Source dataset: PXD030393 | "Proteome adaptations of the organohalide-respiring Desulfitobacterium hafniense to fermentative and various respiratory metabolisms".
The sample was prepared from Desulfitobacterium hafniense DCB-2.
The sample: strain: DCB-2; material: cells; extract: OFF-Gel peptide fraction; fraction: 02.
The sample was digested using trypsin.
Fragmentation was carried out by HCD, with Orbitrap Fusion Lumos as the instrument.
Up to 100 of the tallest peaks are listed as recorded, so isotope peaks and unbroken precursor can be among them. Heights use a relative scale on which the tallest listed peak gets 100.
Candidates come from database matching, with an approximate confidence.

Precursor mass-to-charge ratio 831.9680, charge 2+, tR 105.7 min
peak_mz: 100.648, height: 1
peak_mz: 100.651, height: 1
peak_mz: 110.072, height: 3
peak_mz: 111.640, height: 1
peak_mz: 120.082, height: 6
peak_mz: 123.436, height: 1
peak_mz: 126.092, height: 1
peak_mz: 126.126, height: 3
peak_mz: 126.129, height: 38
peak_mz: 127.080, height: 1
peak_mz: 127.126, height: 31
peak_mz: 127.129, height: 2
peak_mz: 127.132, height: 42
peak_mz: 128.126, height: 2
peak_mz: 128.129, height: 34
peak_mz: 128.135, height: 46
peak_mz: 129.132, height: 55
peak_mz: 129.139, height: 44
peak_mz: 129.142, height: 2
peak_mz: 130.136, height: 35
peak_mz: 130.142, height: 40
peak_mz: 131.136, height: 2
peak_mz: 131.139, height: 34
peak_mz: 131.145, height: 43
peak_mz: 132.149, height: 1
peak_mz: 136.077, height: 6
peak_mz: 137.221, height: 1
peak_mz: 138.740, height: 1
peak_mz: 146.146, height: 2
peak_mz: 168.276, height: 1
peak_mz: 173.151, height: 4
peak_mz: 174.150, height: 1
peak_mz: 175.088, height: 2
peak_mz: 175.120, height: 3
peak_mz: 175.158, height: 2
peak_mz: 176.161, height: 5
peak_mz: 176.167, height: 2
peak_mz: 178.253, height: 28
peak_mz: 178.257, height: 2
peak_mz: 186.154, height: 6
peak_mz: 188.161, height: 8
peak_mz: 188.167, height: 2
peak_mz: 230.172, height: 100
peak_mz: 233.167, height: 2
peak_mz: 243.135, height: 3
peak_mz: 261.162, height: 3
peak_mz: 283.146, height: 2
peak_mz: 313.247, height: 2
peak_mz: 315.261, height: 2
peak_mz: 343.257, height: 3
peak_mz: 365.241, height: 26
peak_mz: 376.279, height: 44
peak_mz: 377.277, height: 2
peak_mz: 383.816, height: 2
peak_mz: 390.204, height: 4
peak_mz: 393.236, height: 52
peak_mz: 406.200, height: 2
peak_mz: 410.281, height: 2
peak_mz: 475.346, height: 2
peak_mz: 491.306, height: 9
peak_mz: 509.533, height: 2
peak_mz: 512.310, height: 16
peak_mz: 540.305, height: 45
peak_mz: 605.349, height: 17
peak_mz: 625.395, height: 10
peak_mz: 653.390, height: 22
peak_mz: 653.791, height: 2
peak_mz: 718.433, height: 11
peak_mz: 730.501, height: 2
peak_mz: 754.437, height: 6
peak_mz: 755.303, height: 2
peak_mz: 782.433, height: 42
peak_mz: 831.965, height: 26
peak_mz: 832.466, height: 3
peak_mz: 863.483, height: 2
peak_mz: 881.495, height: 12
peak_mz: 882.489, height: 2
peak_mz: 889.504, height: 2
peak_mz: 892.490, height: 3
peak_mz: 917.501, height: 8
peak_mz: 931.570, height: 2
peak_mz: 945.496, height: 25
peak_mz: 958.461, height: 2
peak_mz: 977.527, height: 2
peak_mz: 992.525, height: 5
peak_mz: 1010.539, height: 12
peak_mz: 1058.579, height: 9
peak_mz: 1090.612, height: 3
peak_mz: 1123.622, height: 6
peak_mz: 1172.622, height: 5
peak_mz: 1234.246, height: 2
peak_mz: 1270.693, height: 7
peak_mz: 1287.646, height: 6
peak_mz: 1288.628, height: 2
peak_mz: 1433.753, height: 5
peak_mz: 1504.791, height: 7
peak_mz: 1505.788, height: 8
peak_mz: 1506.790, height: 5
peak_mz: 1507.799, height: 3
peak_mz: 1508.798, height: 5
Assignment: (tmt)-YFIEYLNDK(tmt) [near certain]
PTMs: a TMT 6/10/11-plex tag on the N-terminus and a TMT 6/10/11-plex tag on K9 | Species: Desulfitobacterium hafniense | Neutral mass: 1661.921 Da
Assigned peaks:
376.28  y1 +K(tmt)
491.31  y2 +D
605.35  y3 +N
718.43  y4 +L
881.50  y5 +Y
1010.54  y6 +E
1123.62  y7 +I
1270.69  y8 +F
393.24  b1 +(tmt)-Y
540.31  b2 +F
653.39  b3 +I
782.43  b4 +E
945.50  b5 +Y
1058.58  b6 +L
1172.62  b7 +N
1287.65  b8 +D
863.48  y5-H2O
992.53  y6-H2O
365.24  a1
512.31  a2
625.40  a3
754.44  a4
917.50  a5
831.97  parent^2
233.17  internal FI-CO
243.14  internal IE
261.16  internal FI
390.20  internal FIE
406.20  internal IEY
120.08  immonium F
136.08  immonium Y
230.17  intact tag
126.13  tag reporter
126.13  tag reporter
127.13  tag reporter
127.13  tag reporter
127.13  tag reporter
128.13  tag reporter
128.13  tag reporter
128.14  tag reporter
129.13  tag reporter
129.14  tag reporter
129.14  tag reporter
130.14  tag reporter
130.14  tag reporter
131.14  tag reporter
131.14  tag reporter
131.15  tag reporter
132.15  tag reporter 13C
832.47  parent^2 13C